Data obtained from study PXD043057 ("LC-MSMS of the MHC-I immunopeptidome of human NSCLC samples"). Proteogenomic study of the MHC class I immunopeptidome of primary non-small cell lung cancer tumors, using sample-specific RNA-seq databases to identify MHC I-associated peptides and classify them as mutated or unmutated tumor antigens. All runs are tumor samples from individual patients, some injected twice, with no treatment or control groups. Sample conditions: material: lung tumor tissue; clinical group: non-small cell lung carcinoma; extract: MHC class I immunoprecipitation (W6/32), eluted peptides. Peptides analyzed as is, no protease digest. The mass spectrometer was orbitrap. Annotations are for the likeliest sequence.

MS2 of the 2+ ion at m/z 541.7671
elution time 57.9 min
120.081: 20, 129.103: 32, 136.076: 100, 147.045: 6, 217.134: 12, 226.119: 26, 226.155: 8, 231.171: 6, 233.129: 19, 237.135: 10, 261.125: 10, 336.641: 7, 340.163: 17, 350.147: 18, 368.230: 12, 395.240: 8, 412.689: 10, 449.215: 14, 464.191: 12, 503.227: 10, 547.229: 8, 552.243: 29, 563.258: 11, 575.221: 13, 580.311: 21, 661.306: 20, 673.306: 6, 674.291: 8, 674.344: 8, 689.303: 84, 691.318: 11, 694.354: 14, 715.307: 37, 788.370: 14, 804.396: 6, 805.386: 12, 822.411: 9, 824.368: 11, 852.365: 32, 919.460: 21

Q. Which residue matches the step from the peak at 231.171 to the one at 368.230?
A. The gap amounts to 137.059; the matching residue is histidine (H) at residue mass 137.059.

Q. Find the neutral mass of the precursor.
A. Neutral mass: 1081.520 Da; formula: (m/z − 1.00728) × 2.

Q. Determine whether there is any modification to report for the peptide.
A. No, nothing to report.

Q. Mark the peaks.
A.
136.076,immonium Y
226.119,PQ internal
231.171,y2
233.129,a2
237.135,HV internal
261.125,b2
340.163,PQN internal
350.147,PDH internal
368.230,y3
449.215,PDHV internal
464.191,NPDH internal
503.227,b4
552.243,PQNPD internal
580.311,y5
689.303,PQNPDH internal
694.354,y6
715.307,b6
804.396,y7-H2O
805.386,y7-NH3
822.411,y7
824.368,a7
852.365,b7
919.460,y8

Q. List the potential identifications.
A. YPQNPDHVL (99%)

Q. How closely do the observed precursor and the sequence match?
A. theoretical_mz=541.7669; error=+0.4 ppm.

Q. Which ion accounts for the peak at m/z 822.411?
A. That peak, m/z 822.411, is y7: the last 7 residues (QNPDHVL), charge 1+.

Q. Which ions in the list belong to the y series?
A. y2, y3, y5, y6, y7 and y8.

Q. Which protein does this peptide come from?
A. Signal transducer and activator of transcription 5A (STAT5A, P42229), residues 738 to 746.